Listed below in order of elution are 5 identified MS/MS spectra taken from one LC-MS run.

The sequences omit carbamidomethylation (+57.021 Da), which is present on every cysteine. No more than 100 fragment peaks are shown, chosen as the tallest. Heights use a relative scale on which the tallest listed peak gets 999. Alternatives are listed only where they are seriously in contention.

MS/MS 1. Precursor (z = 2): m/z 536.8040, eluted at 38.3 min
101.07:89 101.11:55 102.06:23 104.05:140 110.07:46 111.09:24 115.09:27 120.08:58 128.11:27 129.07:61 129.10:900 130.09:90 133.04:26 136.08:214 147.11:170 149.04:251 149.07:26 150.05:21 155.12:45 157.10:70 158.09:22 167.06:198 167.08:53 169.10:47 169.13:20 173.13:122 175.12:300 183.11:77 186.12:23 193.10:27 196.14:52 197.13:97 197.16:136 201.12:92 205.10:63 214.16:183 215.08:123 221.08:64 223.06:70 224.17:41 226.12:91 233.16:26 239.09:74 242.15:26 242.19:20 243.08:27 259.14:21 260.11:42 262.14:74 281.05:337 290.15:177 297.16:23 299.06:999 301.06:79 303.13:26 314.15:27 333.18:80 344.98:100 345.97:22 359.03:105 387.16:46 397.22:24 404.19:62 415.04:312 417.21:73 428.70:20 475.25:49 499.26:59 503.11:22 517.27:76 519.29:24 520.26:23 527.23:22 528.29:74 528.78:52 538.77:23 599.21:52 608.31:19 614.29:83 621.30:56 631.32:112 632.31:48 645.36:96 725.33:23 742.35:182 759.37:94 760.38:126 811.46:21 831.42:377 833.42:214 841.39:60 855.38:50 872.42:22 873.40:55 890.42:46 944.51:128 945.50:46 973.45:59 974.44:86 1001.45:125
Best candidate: KIADGLAAADK 90%
Neutral mass: 1071.593 Da
Fragment assignments:
  129.10 y1-H2O
  831.42 y9
  147.11 y1
  944.51 y10
  760.38 y8
  645.36 y7
  130.09 y1-NH3
  333.18 y3
  262.14 y2
  528.29 parent-NH3 2+
  101.11 a1
  475.25 y5
  224.17 b2-H2O
  811.46 b9
  242.19 b2

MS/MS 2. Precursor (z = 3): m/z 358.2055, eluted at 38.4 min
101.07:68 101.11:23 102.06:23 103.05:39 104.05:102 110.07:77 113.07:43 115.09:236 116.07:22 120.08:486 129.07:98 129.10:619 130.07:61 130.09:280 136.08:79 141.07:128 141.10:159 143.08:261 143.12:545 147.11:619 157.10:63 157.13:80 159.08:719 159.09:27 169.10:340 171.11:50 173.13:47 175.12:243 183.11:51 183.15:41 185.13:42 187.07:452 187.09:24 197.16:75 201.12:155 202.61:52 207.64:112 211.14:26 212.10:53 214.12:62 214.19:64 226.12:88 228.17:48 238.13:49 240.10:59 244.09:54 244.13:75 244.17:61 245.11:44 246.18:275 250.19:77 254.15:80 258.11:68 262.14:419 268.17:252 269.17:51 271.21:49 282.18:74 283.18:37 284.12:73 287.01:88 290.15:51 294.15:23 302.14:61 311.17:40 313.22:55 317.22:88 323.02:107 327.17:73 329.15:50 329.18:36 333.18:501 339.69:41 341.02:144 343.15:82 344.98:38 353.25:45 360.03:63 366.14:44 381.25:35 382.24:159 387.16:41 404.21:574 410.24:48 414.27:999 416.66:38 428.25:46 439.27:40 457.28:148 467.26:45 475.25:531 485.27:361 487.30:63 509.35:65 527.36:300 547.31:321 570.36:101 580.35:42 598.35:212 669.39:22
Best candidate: KIADGLAAADK 99%
Neutral mass: 1071.595 Da
Fragment assignments:
  129.10 y1-H2O
  147.11 y1
  404.21 y4
  475.25 y5
  333.18 y3
  262.14 y2
  485.27 b5
  130.09 y1-NH3
  598.35 b6
  457.28 a5
  570.36 a6
  244.13 y2-H2O
  258.11 internal AAD
  214.19 a2
  214.12 internal AAA
  313.22 b3
  244.09 internal ADG
  202.61 y4 2+
  329.15 internal AAAD
  238.13 y5 2+
  410.24 b4-H2O
  428.25 b4
  467.26 b5-H2O
  245.11 y2-NH3
  580.35 b6-H2O
  101.11 a1
  669.39 b7

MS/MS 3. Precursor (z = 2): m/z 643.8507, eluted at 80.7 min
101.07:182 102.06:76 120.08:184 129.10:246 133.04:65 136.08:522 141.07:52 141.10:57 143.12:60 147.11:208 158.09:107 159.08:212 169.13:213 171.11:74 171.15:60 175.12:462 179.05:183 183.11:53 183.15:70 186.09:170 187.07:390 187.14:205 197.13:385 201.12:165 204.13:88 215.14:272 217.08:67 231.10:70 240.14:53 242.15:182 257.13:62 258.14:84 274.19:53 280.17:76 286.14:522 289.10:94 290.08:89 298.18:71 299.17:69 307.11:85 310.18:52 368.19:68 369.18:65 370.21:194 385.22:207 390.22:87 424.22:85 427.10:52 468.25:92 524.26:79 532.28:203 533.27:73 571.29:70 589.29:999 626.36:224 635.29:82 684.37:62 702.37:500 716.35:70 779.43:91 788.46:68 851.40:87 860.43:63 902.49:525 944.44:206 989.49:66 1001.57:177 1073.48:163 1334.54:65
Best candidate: GEVVSLLGPSGSGK 99%
Neutral mass: 1285.687 Da
Fragment assignments:
  589.29 y7
  902.49 y10
  286.14 b3
  702.37 y8
  187.07 b2
  129.10 y1-H2O
  159.08 a2
  147.11 y1
  532.28 y6
  1001.57 y11
  204.13 y2
  258.14 a3
  102.06 Imm-E
  571.29 y7-H2O
  684.37 y8-H2O

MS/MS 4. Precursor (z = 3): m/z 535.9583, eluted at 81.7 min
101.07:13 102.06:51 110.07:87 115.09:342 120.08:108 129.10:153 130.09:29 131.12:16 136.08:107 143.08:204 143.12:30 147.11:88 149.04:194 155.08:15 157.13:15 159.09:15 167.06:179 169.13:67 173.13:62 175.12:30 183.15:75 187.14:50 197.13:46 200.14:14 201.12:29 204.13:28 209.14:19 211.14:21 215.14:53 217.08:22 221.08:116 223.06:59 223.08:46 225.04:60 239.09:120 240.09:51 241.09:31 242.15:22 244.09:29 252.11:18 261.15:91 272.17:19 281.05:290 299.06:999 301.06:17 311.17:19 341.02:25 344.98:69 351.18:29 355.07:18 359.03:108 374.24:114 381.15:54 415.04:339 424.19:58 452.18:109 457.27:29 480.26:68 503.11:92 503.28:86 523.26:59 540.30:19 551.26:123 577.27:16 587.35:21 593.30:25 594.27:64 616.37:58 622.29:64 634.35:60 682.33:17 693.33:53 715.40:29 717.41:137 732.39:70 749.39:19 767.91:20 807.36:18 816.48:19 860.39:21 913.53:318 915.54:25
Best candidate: AAAENHVPVTLELGGK 99%
Neutral mass: 1604.853 Da
Fragment assignments:
  115.09 a2
  913.53 y9
  143.08 b2
  129.10 y1-H2O
  717.41 y7
  374.24 y4
  261.15 y3
  147.11 y1
  110.07 Imm-H
  503.28 y5
  732.39 y14 2+
  594.27 b6
  616.37 y6
  381.15 internal ENH
  693.33 b7
  102.06 Imm-E
  130.09 y1-NH3
  351.18 internal NHV
  457.27 y9 2+
  204.13 y2
  767.91 y15 2+
  816.48 y8
  540.30 internal PVTLE

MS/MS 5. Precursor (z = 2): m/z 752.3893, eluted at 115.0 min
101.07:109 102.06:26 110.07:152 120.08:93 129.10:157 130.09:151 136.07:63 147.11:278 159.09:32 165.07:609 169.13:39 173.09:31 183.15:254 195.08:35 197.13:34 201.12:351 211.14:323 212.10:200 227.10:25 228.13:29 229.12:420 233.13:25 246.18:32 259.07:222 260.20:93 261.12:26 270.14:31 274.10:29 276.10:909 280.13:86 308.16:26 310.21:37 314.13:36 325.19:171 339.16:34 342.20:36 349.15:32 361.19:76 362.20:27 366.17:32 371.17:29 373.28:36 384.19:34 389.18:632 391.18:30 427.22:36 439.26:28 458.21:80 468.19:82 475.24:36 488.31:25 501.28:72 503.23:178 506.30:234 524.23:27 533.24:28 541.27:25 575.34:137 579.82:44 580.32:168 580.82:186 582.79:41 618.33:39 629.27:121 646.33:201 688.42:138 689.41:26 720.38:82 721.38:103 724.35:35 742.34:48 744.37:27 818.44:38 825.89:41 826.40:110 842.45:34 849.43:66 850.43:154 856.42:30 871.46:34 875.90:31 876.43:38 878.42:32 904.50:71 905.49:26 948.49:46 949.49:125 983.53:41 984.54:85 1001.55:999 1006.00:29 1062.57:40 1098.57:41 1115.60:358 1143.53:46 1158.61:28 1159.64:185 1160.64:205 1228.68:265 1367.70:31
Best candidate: M[Oxidation]QLNPSEISDLIK 99%
Neutral mass: 1502.764 Da
Fragment assignments:
  1001.55 y9
  276.10 b2
  389.18 b3
  229.12 internal DL
  1115.60 y10
  201.12 internal IS
  147.11 y1
  1228.68 y11
  259.07 b2-NH3
  212.10 b2-CH4SO
  503.23 b4
  325.19 b3-CH4SO
  129.10 y1-H2O
  130.09 y1-NH3
  688.42 y6
  575.34 y5
  629.27 internal PSEISD
  101.07 Imm-Q
  260.20 y2
  984.54 y9-NH3
  720.38 parent-CH4SO 2+
  361.19 a3
  501.28 y9 2+
  904.50 y8
  983.53 y9-H2O
  1098.57 y10-NH3
  373.28 y3
  427.22 internal PSEI
  314.13 internal PSE
  342.20 internal DLI
  228.13 internal LN
  371.17 b3-H2O
  102.06 Imm-E
  488.31 y4

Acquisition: Digestion: trypsin. Fragmentation by HCD; spectra measured on Q Exactive HF.